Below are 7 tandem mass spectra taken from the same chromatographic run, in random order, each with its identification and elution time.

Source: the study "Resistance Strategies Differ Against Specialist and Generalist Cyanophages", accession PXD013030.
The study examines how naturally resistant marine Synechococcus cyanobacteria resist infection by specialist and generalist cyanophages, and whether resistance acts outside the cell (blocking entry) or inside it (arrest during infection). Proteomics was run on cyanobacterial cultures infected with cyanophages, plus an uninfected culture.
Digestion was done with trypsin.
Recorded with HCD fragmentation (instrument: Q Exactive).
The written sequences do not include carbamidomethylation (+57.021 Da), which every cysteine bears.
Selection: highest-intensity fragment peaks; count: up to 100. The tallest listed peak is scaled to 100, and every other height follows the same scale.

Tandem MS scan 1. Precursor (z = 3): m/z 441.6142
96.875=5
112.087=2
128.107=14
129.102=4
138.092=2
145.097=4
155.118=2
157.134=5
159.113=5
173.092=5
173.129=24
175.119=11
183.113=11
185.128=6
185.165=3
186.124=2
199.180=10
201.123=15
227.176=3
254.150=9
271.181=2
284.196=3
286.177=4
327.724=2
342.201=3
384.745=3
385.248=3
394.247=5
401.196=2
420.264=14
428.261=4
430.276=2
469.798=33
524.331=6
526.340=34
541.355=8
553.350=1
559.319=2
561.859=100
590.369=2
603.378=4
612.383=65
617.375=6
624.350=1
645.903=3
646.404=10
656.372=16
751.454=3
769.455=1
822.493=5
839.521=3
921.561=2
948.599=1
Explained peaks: 175.12 y1 +R; 541.36 y4 +PIR; 271.18 y4^2; 327.72 y5^2 +L; 384.75 y6^2 +N; 839.52 y7 +A; 420.26 y7^2; 469.80 y8^2 +V; 526.34 y9^2 +L; 561.86 y10^2 +A; 612.38 y11^2 +T; 201.12 b2 +VT; 385.25 b4 +AL; 524.33 y4-NH3; 751.45 y6-NH3; 822.49 y7-NH3; 921.56 y8-NH3; 553.35 y10-NH3^2; 603.38 y11-H2O^2; 183.11 b2-H2O; 254.15 b3-H2O; 173.13 a2; 145.10 internal TA-CO; 157.13 internal AL-CO; 173.09 internal TA; 185.13 internal AL; 284.20 internal ALV; 286.18 internal TAL; 112.09 imm. R-NH3
Best candidate: VTALVANLPIRR (confident, 99%)
Probably co-isolated: LIDIGVPR (2+, m/z 441.77): 227.18 b2; 342.20 b3; 428.26 y4; 656.37 y6; 769.46 y7
RT (min): 132.8

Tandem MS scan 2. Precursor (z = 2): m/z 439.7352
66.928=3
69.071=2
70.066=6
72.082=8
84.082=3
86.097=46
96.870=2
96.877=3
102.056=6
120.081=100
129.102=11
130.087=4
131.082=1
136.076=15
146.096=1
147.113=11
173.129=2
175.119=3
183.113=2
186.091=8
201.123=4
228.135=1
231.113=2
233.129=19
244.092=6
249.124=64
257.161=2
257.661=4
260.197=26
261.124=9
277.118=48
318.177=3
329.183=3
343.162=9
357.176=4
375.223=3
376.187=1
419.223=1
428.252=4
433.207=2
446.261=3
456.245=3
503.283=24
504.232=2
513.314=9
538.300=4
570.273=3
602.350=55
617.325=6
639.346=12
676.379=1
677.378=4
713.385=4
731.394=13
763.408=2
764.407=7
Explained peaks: 147.11 y1 +K; 260.20 y2 +L; 375.22 y3 +D; 446.26 y4 +A; 503.28 y5 +G; 602.35 y6 +V; 731.39 y7 +E; 277.12 b2 +FE; 376.19 b3 +V; 433.21 b4 +G; 129.10 y1-H2O; 130.09 y1-NH3; 428.25 y4-H2O; 713.39 y7-H2O; 249.12 a2; 228.14 internal VGA; 244.09 internal GAD; 343.16 internal VGAD; 357.18 internal EVGA; 72.08 imm. V; 84.08 imm. K-NH3; 86.10 imm. L/I; 102.06 imm. E; 120.08 imm. F
Best candidate: FEVGADLK (confident, 99%)
RT (min): 106.6

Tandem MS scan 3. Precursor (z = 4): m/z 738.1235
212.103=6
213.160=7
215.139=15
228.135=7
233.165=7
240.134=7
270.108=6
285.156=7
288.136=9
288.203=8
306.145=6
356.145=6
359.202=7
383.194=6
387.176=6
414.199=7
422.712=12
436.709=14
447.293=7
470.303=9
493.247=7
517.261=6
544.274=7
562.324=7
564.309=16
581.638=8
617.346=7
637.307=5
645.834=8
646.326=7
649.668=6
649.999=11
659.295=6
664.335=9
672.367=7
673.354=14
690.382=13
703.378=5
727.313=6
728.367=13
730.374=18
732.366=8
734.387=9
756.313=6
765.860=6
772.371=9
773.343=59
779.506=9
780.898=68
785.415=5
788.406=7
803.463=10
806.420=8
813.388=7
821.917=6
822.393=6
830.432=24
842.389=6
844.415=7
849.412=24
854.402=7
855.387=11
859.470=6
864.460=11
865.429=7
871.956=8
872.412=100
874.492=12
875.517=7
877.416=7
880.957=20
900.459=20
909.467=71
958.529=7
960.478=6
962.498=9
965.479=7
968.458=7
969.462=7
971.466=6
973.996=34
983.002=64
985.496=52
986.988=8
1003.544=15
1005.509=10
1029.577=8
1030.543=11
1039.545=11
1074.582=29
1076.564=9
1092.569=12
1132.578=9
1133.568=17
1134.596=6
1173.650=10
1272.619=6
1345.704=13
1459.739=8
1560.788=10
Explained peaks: 447.29 y4; 562.32 y5 +D; 690.38 y6 +Q; 803.46 y7 +I; 1003.54 y9 +EA; 1074.58 y10 +A; 1173.65 y11 +V; 1345.70 y13 +GD; 673.35 y13^2; 1459.74 y14 +N; 730.37 y14^2; 1560.79 y15 +T; 780.90 y15^2; 830.43 y16^2 +V; 880.96 y17^2 +T; 909.47 y18^2 +G; 983.00 y19^2 +F; 1039.55 y20^2 +L; 544.27 b5; 659.30 b6 +D; 773.34 b7 +N; 387.18 b7^2; 872.41 b8 +V; 436.71 b8^2; 985.50 b9 +L; 493.25 b9^2; 672.37 y6-H2O; 821.92 y16-NH3^2; 871.96 y17-H2O^2; 900.46 y18-H2O^2; 974.00 y19-H2O^2; 1030.54 y20-H2O^2; 240.13 b2-NH3; 756.31 b7-NH3; 854.40 b8-H2O; 855.39 b8-NH3; 1272.62 b12-H2O; 637.31 b12-NH3^2; 844.42 a8; 213.16 internal VL; 288.14 internal FGT-H2O; 306.15 internal FGT
Best candidate: KQTGEDNVLFGTVTNGDVAEAIQDATKK (confident, 99%)
Probably co-isolated: EIPNVAEESLGNLDEM[Oxidation]GIIR (3+, m/z 739.04): 288.20 y2; 734.39 y6; 849.41 y7; 962.50 y8; 1133.57 y10
RT (min): 188.5

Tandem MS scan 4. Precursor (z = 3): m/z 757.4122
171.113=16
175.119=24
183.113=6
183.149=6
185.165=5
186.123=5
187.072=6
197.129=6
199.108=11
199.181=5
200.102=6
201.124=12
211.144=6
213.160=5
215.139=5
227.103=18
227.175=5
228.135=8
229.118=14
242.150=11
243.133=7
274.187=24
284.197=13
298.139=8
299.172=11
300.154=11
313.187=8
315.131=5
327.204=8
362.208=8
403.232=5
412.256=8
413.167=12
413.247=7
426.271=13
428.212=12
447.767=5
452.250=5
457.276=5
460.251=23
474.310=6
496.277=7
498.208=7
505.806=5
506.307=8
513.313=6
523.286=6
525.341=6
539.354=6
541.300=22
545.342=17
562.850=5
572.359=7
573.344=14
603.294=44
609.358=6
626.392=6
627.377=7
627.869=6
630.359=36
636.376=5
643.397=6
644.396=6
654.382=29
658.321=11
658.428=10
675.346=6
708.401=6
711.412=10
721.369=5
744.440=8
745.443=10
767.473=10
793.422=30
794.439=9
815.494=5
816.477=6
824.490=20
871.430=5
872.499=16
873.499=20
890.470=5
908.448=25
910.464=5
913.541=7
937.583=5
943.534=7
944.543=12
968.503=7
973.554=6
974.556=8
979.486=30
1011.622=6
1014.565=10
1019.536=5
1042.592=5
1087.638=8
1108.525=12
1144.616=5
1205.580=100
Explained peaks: 175.12 y1 +R; 274.19 y2 +V; 403.23 y3 +E; 460.25 y4 +G; 630.36 y6 +GL; 793.42 y7 +Y; 908.45 y8 +D; 979.49 y9 +A; 1108.53 y10 +E; 1205.58 y11 +P; 603.29 y11^2; 229.12 b2 +LD; 300.15 b3 +A; 428.21 b5 +AG; 541.30 b6 +L; 654.38 b7 +L; 767.47 b8 +I; 824.49 b9 +G; 658.32 y12-H2O^2; 523.29 b6-H2O; 636.38 b7-H2O; 201.12 a2; 626.39 a7; 171.11 internal GL; 187.07 internal DA; 199.11 internal PE-CO; 199.18 internal LL-CO; 200.10 internal AAG; 227.10 internal PE; 227.18 internal LL; 228.14 internal GLG; 242.15 internal LQ; 284.20 internal GLL; 298.14 internal PEA; 299.17 internal GLQ; 313.19 internal AAGL; 315.13 internal DAAG; 412.26 internal IGLQ; 413.17 internal PEAD
Best candidate: LDAAGLLIGLQPEADYGLGEVR (fairly confident, 90%)
RT (min): 225.7

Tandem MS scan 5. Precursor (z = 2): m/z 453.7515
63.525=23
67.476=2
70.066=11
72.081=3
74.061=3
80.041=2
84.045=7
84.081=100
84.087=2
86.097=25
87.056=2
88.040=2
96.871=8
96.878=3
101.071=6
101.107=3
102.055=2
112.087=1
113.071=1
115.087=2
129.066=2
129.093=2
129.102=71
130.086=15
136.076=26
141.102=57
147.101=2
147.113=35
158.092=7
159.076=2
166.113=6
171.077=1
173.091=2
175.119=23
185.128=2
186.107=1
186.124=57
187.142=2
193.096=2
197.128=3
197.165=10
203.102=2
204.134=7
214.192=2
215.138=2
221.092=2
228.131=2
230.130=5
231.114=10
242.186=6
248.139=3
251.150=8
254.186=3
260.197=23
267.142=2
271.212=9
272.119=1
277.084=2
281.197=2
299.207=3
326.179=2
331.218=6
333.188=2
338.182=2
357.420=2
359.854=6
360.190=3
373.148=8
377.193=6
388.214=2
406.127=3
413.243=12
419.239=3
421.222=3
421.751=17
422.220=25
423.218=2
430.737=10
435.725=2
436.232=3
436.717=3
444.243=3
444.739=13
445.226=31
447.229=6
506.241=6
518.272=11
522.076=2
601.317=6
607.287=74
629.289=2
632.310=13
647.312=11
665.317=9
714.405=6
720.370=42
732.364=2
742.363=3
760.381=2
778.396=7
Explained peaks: 147.11 y1 +K; 260.20 y2 +I; 665.32 y5 +M[Oxidation]EE; 778.40 y6 +I; 242.19 b2 +KI; 518.27 b4 +M[Oxidation]E; 647.31 b5 +E; 760.38 b6 +I; 129.10 y1-H2O; 130.09 y1-NH3; 601.32 y5-CH4SO; 714.41 y6-CH4SO; 629.29 b5-H2O; 101.11 a1; 214.19 a2; 421.75 p-CH4SO^2; 444.74 p-H2O^2; 84.05 imm. E-H2O; 84.08 imm. K-NH3; 86.10 imm. L/I; 102.06 imm. E
Best candidate: KIM[Oxidation]EEIK (confident, 99%)
RT (min): 50.3

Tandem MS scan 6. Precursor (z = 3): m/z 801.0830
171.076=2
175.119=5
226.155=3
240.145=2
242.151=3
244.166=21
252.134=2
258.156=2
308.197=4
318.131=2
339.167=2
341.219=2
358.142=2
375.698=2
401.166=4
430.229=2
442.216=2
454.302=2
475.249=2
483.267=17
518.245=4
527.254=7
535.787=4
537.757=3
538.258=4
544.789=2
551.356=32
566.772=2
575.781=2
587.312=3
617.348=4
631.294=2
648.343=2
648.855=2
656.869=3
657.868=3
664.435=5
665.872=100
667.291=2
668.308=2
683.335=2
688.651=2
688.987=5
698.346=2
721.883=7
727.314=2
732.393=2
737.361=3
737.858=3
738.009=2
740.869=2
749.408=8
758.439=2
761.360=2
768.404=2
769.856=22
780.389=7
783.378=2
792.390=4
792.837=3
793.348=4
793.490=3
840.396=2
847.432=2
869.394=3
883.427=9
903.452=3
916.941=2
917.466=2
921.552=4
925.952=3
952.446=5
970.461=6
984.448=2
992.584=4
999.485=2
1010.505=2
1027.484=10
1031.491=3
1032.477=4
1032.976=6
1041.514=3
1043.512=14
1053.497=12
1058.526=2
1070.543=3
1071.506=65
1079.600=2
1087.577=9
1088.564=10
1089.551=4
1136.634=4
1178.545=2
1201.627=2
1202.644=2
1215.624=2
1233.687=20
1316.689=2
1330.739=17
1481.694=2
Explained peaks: 244.17 y2 +PK; 454.30 y4 +PL; 551.36 y5 +P; 664.44 y6 +L; 793.49 y7 +E; 921.55 y8 +Q; 992.58 y9 +A; 1079.60 y10 +S; 1136.63 y11 +G; 1233.69 y12 +P; 617.35 y12^2; 1330.74 y13 +P; 665.87 y13^2; 258.16 b2 +RT; 483.27 b4 +PQ; 768.40 b7 +PST; 883.43 b8 +D; 442.22 b8^2; 970.46 b9 +S; 1071.51 b10 +T; 740.87 b15^2; 869.39 b17^2 +QE; 925.95 b18^2 +L; 226.16 y2-H2O; 656.87 y13-H2O^2; 240.15 b2-H2O; 375.70 b7-H2O^2; 952.45 b9-H2O; 1053.50 b10-H2O; 527.25 b10-H2O^2; 575.78 b11-H2O^2; 916.94 b18-H2O^2; 1070.54 b21-H2O^2; 1043.51 a10; 252.13 internal PPG; 308.20 internal LPP; 339.17 internal PPGS; 401.17 internal PSTD; 538.26 internal PPGSAQ
Best candidate: RTPQPSTDSTPPGSAQELPPLPK (confident, 99%)
RT (min): 122.4

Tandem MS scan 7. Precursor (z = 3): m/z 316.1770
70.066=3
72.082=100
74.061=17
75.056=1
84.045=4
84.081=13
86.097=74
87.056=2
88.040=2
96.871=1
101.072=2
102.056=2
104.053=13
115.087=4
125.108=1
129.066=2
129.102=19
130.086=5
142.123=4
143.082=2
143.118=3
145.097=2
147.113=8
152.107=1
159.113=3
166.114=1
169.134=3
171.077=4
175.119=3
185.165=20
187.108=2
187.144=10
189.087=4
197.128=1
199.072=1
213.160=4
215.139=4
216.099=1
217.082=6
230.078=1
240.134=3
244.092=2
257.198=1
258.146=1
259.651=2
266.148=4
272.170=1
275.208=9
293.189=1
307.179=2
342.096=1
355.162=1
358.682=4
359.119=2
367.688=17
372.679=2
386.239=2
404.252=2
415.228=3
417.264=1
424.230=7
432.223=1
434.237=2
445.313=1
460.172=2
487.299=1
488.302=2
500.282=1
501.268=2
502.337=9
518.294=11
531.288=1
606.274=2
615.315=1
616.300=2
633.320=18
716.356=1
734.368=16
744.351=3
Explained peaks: 147.11 y1 +K; 74.06 y1^2; 275.21 y2 +K; 404.25 y3 +E; 518.29 y4 +N; 259.65 y4^2; 633.32 y5 +D; 734.37 y6 +T; 367.69 y6^2; 424.23 y7^2 +L; 213.16 b2 +VL; 129.10 y1-H2O; 130.09 y1-NH3; 257.20 y2-H2O; 386.24 y3-H2O; 500.28 y4-H2O; 501.27 y4-NH3; 615.32 y5-H2O; 616.30 y5-NH3; 716.36 y6-H2O; 358.68 y6-H2O^2; 415.23 y7-H2O^2; 185.17 a2; 187.14 internal LT-CO; 189.09 internal TD-CO; 197.13 internal LT-H2O; 199.07 internal TD-H2O; 215.14 internal LT; 216.10 internal NE-CO; 217.08 internal TD; 230.08 internal DN; 240.13 internal EK-H2O; 244.09 internal NE; 258.15 internal EK; 359.12 internal DNE; 72.08 imm. V; 84.05 imm. E-H2O; 84.08 imm. K-NH3; 86.10 imm. L/I; 87.06 imm. N; 88.04 imm. D; 102.06 imm. E
Best candidate: VLTDNEKK (fairly confident, 90%)
RT (min): 44.5